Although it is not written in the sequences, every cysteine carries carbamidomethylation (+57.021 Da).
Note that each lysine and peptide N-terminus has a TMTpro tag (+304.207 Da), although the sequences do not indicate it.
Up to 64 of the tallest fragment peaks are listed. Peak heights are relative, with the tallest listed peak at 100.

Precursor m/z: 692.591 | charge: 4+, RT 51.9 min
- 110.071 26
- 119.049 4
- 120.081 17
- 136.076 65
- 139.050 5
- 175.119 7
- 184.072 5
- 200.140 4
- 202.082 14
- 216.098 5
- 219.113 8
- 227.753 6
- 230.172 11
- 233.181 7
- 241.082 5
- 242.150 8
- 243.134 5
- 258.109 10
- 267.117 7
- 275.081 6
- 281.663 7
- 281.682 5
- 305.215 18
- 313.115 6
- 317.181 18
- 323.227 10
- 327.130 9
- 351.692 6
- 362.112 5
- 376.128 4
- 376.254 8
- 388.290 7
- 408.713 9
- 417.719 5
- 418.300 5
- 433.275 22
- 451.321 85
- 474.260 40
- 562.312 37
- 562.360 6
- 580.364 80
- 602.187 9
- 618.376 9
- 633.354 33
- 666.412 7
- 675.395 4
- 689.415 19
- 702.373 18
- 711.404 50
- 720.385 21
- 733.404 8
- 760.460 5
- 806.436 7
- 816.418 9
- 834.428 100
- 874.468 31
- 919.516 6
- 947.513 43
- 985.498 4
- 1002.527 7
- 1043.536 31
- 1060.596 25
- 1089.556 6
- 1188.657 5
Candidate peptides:
1. QEASNLLQESNCSQYMEK | 0.90
Modifications: only the fixed ones; Molecular formula: C103[13C]14H189N27[15N]4O41S2; Monoisotopic mass: 2766.3450 Da; Share of listed intensity explained: 68%; Bonds covered: 14 of 17; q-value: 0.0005; From protein: Cullin-2 (CUL2, Q13617); Location: 221-238; Taxon: Homo sapiens; Observed mass: 2766.335 Da
Interpreted peaks: Imm-Y 136.076 | internal-SN-H2O 184.072 | internal-SN 202.082 | internal-SQ 216.098 | internal-LQ 242.150 | internal-QE 258.109 | internal-NC 275.081 | y2-H2O++ 281.682 | intact tag 305.215 | internal-SNC 362.112 | internal-CSQ 376.128 | b1 433.275 | y1 451.321 | b2 562.312 | y2 580.364 | b3 633.354 | b4-H2O 702.373 | y3 711.404 | b4 720.385 | a5 806.436 | b5-H2O 816.418 | b5 834.428 | y4 874.468 | a6 919.516 | b6 947.513 | y5-NH3 985.498 | y5 1002.527 | b7 1060.596 | y6 1089.556 | b8 1188.657

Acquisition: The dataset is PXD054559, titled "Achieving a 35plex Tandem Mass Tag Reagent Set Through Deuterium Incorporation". The sample under study is from Homo sapiens. Sample details: material: cells. The protease used was trypsin. Fragmented using HCD.